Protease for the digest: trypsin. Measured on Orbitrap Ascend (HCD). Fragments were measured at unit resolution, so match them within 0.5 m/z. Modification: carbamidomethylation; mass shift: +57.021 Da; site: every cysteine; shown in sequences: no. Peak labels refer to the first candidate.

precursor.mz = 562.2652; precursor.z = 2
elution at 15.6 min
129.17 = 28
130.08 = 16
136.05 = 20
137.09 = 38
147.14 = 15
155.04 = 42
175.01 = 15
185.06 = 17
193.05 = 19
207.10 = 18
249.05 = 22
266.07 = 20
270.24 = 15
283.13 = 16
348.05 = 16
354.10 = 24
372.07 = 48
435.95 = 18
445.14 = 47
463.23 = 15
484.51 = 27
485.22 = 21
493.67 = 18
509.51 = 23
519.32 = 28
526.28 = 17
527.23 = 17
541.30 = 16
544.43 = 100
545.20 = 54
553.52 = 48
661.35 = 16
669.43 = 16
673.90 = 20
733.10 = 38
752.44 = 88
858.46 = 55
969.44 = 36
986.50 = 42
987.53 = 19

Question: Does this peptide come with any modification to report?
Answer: Yes, the peptide is modified: a heavy SILAC label on K10.

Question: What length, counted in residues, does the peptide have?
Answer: It has 10 residues.

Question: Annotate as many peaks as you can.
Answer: 137.09 is y1-H2O, 155.04 is y1, 207.10 is a2, 266.07 is y3-NH3, 283.13 is y3, 354.10 is b3-H2O, 372.07 is b3, 445.14 is y8^2, 485.22 is b9^2, 526.28 is y5, 553.52 is precursor-H2O^2, 752.44 is y7, 969.44 is b9

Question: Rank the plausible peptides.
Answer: SFHPEQDAGK[Label:13C(6)15N(2)] [firm]

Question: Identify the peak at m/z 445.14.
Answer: The m/z 445.14 peak is y8^2, meaning the last 8 residues (HPEQDAGK), charge 2+.

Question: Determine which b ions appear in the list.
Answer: b3 and b9.